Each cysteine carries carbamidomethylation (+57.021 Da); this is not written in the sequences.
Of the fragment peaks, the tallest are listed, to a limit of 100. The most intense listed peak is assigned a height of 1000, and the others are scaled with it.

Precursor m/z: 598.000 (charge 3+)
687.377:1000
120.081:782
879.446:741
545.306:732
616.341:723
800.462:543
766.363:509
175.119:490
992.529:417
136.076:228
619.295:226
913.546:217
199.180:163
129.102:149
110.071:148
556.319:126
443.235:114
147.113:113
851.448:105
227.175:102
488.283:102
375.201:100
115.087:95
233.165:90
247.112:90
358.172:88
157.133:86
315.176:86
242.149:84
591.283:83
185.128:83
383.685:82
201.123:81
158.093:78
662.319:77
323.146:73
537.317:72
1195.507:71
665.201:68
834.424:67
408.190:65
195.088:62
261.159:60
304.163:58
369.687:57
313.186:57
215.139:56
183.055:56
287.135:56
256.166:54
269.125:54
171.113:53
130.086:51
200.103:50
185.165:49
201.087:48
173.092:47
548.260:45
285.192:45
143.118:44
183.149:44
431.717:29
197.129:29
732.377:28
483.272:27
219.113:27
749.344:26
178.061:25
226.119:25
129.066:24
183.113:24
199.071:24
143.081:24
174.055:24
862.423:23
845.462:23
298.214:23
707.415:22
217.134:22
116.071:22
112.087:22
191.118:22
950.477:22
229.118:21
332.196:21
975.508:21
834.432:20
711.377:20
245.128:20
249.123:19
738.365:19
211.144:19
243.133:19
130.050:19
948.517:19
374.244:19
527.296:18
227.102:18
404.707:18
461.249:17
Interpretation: GHQGPAAFLLLAAGLAER 0.99
Cleavages seen: 14 of 17
Fragment matches:
175.12  y1
304.16  y2
375.20  y3
488.28  y4
545.31  y5
616.34  y6
687.38  y7
800.46  y8
913.55  y9
195.09  b2
323.15  b3
548.26  b6
619.30  b7
766.36  b8
383.69  b8²⁺
879.45  b9
992.53  b10
158.09  y1-NH3
287.14  y2-NH3
358.17  y3-NH3
527.30  y5-H2O
749.34  b8-NH3
862.42  b9-NH3
431.72  b9-NH3²⁺
975.51  b10-NH3
738.37  a8
851.45  a9
115.09  AA-CO internal
129.07  AG internal
143.08  AA internal
143.12  GL-CO internal
157.13  LA-CO internal
171.11  GL internal
173.09  AE-CO internal
185.13  LA internal
191.12  AF-CO internal
199.18  LL-CO internal
200.10  AAG internal
201.09  AE internal
219.11  AF internal
226.12  GPA internal
227.18  LL internal
233.17  FL-CO internal
242.15  AGL internal
256.17  LAA internal
261.16  FL internal
298.21  LLA internal
313.19  LAAG internal
332.20  AFL internal
374.24  FLL internal
110.07  imm(H)
112.09  imm(R-NH3)
120.08  imm(F)

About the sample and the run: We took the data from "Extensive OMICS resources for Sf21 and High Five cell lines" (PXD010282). The study covers Spodoptera frugiperda and Trichoplusia ni. Recorded for this sample: strain: Sf21; material: cells; extract: tryptic peptides, high pH reversed-phase prefractionated; method: MaxQuant Andromeda peak list, HCD FTMS. Proteins were cut into peptides with trypsin. Processing: isotope clusters collapsed and converted to charge 1; other peaks left as measured.